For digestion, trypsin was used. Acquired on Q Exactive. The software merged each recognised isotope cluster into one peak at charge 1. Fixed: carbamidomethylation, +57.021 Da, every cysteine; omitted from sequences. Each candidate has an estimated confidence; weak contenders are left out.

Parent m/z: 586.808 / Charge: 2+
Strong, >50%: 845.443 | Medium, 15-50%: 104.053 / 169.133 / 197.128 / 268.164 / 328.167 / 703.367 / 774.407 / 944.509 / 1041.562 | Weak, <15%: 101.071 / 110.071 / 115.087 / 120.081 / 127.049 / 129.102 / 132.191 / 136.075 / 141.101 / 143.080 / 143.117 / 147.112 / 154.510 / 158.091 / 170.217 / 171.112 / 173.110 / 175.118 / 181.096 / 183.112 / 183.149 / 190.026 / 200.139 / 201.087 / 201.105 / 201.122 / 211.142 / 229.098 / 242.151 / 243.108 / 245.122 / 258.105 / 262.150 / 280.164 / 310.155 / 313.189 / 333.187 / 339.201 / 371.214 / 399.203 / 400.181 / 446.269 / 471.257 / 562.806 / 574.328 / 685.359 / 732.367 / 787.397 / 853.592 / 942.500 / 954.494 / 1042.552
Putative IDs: {"MPVAAEQIASR": 0.99}
Modifications: none
Chemical formula: C49H85N15O16S
Matched intensity: 84%
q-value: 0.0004
Fragment matches: 845.443 y8, 169.133 int. PV-CO, 944.509 y9, 774.407 y7, 328.167 b3, 104.053 imm M, 1041.562 y10, 197.128 int. PV, 268.164 int. PVA, 703.367 y6, 574.328 y5, 201.105 a2, 175.118 y1, 229.098 b2, 446.269 y4, 339.201 int. PVAA, 171.112 int. VA, 399.203 b4, 333.187 y3, 143.117 int. VA-CO, 262.150 y2, 245.122 y2-NH3, 310.155 b3-H2O, 685.359 y6-H2O, 201.087 int. AE, 400.181 int. AAEQ, 101.071 imm Q, 115.087 int. AA-CO, 258.105 int. EQ, 158.091 y1-NH3, 242.151 int. QI, 143.080 int. AA